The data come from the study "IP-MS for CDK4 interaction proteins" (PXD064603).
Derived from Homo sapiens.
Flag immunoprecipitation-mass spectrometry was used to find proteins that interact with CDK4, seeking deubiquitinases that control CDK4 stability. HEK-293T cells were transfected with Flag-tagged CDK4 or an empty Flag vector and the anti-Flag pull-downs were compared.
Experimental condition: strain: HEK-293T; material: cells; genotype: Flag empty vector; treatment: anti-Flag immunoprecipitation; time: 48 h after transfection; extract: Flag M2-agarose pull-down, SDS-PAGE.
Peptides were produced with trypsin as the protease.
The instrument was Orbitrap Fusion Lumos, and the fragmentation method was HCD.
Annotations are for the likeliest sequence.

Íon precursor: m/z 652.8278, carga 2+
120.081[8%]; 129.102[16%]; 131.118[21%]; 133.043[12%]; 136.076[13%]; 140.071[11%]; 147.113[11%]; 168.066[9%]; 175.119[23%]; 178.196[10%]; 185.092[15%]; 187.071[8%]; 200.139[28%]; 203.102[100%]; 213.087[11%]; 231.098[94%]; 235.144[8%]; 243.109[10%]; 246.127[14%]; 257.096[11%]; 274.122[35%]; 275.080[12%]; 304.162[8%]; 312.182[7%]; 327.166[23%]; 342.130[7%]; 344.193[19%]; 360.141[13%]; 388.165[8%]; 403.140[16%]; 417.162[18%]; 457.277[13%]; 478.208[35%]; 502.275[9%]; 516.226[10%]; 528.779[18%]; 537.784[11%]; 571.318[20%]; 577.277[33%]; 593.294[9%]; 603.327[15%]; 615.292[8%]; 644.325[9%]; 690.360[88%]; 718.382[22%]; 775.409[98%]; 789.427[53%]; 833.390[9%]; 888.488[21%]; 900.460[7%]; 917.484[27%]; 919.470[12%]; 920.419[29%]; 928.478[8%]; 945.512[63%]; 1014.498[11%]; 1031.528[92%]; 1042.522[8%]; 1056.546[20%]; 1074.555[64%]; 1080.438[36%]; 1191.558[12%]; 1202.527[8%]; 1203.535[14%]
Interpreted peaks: immonium C(cam) = 133.043; y1 = 175.119; a2 = 246.127; b2 = 274.122; y2 = 304.162; b3 = 388.165; internal C[Carbamidomethyl]NQ = 403.140; y3 = 478.208; b4 = 516.226; y4 = 577.277; b5 = 615.292; y5 = 690.360; y6 = 789.427; y7-NH3 = 900.460; y7 = 917.484; y8-NH3 = 1014.498; y8 = 1031.528; y9 = 1191.558
Possible sequences:
1. IC[Carbamidomethyl]NQVLVC[Propionamide]ER (90%)
Chemical formula: C53H93N17O17S2; Theoretical neutral mass: 1303.6377 Da; Precursor mass error: +2.6 ppm; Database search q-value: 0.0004; Taxon: Homo sapiens